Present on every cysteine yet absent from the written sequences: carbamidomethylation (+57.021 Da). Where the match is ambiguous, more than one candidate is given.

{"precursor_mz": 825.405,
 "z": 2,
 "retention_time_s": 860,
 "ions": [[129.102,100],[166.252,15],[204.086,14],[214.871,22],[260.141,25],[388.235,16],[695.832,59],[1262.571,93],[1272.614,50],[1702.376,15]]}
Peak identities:
1262.571 → y12
695.832 → y13 2+
260.141 → b2
388.235 → b3
129.102 → y1-H2O
First choice: KMKPDVATTEESDAK 60% or none of these 40%

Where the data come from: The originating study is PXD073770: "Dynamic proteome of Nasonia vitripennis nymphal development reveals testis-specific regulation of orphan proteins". This sample is of Nasonia vitripennis origin. The digest was prepared with trypsin. The measurements were made on Q Exactive HF.